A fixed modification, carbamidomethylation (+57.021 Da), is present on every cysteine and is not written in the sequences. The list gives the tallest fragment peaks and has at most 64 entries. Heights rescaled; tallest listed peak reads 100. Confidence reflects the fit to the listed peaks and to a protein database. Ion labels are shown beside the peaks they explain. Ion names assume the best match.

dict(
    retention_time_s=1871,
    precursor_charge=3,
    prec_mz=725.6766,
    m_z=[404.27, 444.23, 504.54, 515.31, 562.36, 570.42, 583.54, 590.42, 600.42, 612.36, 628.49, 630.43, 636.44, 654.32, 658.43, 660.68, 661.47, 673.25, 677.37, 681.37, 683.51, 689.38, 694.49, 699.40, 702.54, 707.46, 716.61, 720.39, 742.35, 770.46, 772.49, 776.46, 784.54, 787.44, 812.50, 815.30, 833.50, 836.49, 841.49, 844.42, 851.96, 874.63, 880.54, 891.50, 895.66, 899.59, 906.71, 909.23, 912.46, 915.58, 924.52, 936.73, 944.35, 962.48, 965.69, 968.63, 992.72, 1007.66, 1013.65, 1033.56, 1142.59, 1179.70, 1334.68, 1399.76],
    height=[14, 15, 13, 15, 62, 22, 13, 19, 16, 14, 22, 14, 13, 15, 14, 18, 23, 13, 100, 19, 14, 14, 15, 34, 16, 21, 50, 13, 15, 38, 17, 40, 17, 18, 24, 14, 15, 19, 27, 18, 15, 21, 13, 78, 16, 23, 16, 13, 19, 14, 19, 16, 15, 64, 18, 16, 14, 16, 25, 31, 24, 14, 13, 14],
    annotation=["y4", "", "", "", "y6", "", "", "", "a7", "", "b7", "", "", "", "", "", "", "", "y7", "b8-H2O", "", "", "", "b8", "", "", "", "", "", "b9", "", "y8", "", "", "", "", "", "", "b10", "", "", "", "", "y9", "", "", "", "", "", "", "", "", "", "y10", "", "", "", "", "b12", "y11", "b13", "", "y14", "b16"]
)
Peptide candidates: {"LGVESAAAAAGDEAADVDGTATGR": "very strong"}
Modified residues: none | Calculated monoisotopic mass: 2174.0087 Da | Measured neutral mass: 2174.008 Da

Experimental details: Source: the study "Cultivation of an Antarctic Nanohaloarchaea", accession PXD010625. Proteins were subjected to digestion with trypsin. Recorded on Orbitrap Fusion Lumos. Fragment masses are of low resolution, good to about 0.5 m/z.